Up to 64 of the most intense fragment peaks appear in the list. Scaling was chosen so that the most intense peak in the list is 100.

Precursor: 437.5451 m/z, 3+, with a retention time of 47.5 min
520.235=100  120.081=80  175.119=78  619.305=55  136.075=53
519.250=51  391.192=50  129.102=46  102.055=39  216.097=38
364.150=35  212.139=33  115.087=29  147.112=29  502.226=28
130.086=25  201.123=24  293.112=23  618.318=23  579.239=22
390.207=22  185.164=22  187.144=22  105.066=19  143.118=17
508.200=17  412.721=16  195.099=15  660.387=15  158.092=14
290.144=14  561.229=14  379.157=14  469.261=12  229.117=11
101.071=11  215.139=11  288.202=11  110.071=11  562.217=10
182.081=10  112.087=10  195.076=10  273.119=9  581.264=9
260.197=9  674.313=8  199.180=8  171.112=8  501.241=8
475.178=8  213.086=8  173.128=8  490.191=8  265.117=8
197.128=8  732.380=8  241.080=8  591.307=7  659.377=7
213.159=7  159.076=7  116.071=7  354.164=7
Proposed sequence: SQYEALVETN(deam)R
Estimated probability: 0.99
Formula: C55H87N15O22
Theoretical neutral mass: 1309.6150 Da
Precursor mass error: -1.2 ppm
Backbone bonds with an ion: 9 of 10
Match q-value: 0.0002
Precursor neutral mass: 1309.613 Da
Order not fixed by the main ion series: S1-Q2
Annotated peaks:
520.235=100 [y4]  120.081=80 [unassigned]  175.119=78 [y1]  619.305=55 [y5]  136.075=53 [Y immonium]
519.250=51 [unassigned]  391.192=50 [y3]  129.102=46 [unassigned]  102.055=39 [E immonium]  216.097=38 [b2]
364.150=35 [YEA internal]  212.139=33 [unassigned]  115.087=29 [unassigned]  147.112=29 [unassigned]  502.226=28 [y4-H2O]
130.086=25 [unassigned]  201.123=24 [unassigned]  293.112=23 [unassigned]  618.318=23 [unassigned]  579.239=22 [b5]
390.207=22 [unassigned]  185.164=22 [unassigned]  187.144=22 [unassigned]  105.066=19 [unassigned]  143.118=17 [unassigned]
508.200=17 [b4]  412.721=16 [unassigned]  195.099=15 [unassigned]  660.387=15 [unassigned]  158.092=14 [y1-NH3]
290.144=14 [y2]  561.229=14 [b5-H2O]  379.157=14 [b3]  469.261=12 [unassigned]  229.117=11 [unassigned]
101.071=11 [Q immonium]  215.139=11 [unassigned]  288.202=11 [unassigned]  110.071=11 [unassigned]  562.217=10 [b5-NH3]
182.081=10 [unassigned]  112.087=10 [R-NH3 immonium]  195.076=10 [unassigned]  273.119=9 [y2-NH3]  581.264=9 [unassigned]
260.197=9 [unassigned]  674.313=8 [b6-H2O]  199.180=8 [unassigned]  171.112=8 [unassigned]  501.241=8 [unassigned]
475.178=8 [unassigned]  213.086=8 [unassigned]  173.128=8 [unassigned]  490.191=8 [b4-H2O]  265.117=8 [unassigned]
197.128=8 [unassigned]  732.380=8 [y6]  241.080=8 [unassigned]  591.307=7 [unassigned]  659.377=7 [unassigned]
213.159=7 [unassigned]  159.076=7 [unassigned]  116.071=7 [unassigned]  354.164=7 [unassigned]

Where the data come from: The material is from Homo sapiens. Protease for the digest: trypsin. Mass spectrometer Q Exactive, fragmentation HCD.